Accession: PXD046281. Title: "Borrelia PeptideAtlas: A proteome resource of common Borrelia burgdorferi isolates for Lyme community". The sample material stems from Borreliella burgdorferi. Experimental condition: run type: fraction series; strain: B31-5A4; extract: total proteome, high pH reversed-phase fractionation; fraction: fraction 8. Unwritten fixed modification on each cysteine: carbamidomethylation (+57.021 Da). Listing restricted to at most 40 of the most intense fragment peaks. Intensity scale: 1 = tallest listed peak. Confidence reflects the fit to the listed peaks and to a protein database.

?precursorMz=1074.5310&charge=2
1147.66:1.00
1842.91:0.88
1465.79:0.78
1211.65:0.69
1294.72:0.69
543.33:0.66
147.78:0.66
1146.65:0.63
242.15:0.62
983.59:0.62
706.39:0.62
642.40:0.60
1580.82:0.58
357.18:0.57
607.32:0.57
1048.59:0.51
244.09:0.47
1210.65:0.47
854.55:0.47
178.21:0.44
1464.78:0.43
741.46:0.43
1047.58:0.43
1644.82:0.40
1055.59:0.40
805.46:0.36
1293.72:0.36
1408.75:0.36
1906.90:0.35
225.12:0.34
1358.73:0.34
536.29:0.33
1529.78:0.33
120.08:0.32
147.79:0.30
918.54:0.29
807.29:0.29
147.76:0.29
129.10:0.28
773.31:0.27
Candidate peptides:
1. IQDFDGN[Deamidated]FYELVVATIM[Oxidation]R [0.60]
2. IQDFDGNFYELVVATIM[Oxidation]R isolated at M+1 [0.30]
The 1 Da shift has two readings: isotope or deamidation.
Observed mass: 2147.047 Da
Peak assignments (first sequence):
m/z 536.29: y4
m/z 607.32: y5
m/z 706.39: y6
m/z 805.46: y7
m/z 918.54: y8
m/z 1047.58: y9
m/z 1210.65: y10
m/z 1529.78: y13
m/z 1906.90: y16
m/z 242.15: b2
m/z 357.18: b3
m/z 543.33: y5-CH4SO
m/z 642.40: y6-CH4SO
m/z 741.46: y7-CH4SO
m/z 854.55: y8-CH4SO
m/z 983.59: y9-CH4SO
m/z 1146.65: y10-CH4SO
m/z 1293.72: y11-CH4SO
m/z 1408.75: y12-CH4SO
m/z 1465.79: y13-CH4SO
m/z 1842.91: y16-CH4SO
m/z 225.12: b2-NH3
m/z 773.31: b7-H2O
m/z 120.08: imm F
m/z 1048.59: y9 isotope
m/z 1211.65: y10 isotope